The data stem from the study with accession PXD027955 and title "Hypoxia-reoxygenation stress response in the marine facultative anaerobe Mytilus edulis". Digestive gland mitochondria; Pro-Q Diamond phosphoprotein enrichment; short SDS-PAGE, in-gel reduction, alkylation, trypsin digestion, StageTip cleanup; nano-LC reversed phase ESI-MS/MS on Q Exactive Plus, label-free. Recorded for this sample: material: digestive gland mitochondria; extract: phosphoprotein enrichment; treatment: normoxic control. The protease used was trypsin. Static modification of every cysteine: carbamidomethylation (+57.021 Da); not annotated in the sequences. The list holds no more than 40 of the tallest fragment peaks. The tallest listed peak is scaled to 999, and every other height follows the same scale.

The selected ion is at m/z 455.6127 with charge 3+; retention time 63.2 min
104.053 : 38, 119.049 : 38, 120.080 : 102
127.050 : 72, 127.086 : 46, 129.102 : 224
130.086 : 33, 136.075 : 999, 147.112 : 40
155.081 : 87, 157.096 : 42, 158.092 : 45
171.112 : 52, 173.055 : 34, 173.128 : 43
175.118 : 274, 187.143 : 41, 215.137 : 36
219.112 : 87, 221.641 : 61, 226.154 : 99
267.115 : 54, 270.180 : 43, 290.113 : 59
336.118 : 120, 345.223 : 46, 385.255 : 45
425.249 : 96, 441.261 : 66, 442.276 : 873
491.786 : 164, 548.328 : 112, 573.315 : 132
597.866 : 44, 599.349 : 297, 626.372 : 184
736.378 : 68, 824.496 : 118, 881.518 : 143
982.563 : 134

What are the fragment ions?
y1 175.118 | y5 599.349 | y7 824.496 | y8 881.518 | y8++ 441.261 | y9 982.563 | y9++ 491.786 | y10++ 548.328 | y11++ 597.866 | y12++ 626.372 | b2 171.112 | b3 270.180 | y1-NH3 158.092

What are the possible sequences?
IGVLTGPKPIVDR (confidence 0.99)
Probably mixed in: GDYMPGLR (2+), giving b2 173.055 | b3 336.118 | y3 345.223 | y4 442.276 | y5 573.315 | y6 736.378